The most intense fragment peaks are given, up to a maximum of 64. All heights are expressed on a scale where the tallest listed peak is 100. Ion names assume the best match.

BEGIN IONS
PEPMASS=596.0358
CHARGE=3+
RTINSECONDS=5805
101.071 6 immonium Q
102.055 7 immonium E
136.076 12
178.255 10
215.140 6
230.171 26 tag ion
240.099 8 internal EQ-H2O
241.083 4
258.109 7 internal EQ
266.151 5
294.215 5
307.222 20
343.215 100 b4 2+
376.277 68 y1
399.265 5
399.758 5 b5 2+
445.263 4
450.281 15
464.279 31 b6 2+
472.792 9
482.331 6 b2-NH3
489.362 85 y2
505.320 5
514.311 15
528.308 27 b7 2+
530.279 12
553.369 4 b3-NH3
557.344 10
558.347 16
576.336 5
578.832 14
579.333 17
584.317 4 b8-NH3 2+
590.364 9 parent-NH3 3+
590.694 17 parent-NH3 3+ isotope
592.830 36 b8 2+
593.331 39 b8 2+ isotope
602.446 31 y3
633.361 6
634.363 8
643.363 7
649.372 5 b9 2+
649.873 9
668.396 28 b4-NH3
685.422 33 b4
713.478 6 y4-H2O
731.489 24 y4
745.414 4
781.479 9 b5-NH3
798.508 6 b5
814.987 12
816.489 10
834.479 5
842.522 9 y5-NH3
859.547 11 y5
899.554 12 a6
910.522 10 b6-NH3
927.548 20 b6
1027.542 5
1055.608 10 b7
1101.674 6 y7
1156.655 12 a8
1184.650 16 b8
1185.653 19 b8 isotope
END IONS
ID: (tmt)-RLADIEQEILK(tmt), probability 99%
Elemental formula: C74[13C]8H142N18[15N]2O23
Calculated mass: 1785.0766 Da
Error: +5.0 ppm
Matched intensity: 75%
Bonds covered: 7 of 10
From protein: Hydro-lyase, Fe-S type, tartrate/fumarate subfamily, alpha subunit (Dhaf_4397, B8FVK0)
Position in protein: 220-230
Species: Desulfitobacterium hafniense

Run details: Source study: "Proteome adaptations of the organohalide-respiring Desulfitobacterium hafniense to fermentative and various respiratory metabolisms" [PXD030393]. The sample originates from Desulfitobacterium hafniense DCB-2. Recorded for this sample: strain: DCB-2; material: cells; extract: OFF-Gel peptide fraction; fraction: 03. Proteolysis: trypsin. Acquisition details: instrument Orbitrap Fusion Lumos, fragmentation HCD.